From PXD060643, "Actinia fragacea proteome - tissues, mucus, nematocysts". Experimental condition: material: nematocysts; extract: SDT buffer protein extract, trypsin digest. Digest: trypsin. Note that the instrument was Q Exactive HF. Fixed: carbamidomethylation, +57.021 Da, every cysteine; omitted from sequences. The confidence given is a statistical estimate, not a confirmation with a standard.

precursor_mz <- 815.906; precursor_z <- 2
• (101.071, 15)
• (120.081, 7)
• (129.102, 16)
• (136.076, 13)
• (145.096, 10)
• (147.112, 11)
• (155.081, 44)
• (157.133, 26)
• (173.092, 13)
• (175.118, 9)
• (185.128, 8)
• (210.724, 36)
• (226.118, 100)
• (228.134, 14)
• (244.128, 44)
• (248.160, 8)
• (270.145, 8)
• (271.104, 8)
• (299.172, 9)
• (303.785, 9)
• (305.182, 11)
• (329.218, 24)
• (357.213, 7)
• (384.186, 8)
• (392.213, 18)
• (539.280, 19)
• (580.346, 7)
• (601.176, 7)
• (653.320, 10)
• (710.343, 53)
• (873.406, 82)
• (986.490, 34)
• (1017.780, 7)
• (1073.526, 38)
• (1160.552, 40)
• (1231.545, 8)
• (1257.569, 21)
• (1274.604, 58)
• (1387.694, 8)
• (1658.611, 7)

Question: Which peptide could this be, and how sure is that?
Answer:
1) ATAINSSIYGNFSGTK (0.99)

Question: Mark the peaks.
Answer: F immonium = 120.081, y1-H2O = 129.102, Y immonium = 136.076, a2 = 145.096, y1 = 147.112, b2-H2O = 155.081, internal AI-CO = 157.133, b2 = 173.092, internal AI = 185.128, b3-H2O = 226.118, internal IN = 228.134, b3 = 244.128, y2 = 248.160, internal AIN = 299.172, y3 = 305.182, a4 = 329.218, b4 = 357.213, y4 = 392.213, y5 = 539.280, y6 = 653.320, y7 = 710.343, y8 = 873.406, y9 = 986.490, y10 = 1073.526, y11 = 1160.552, y12-NH3 = 1257.569, y12 = 1274.604, y13 = 1387.694

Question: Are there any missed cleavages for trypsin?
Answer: The peptide contains none.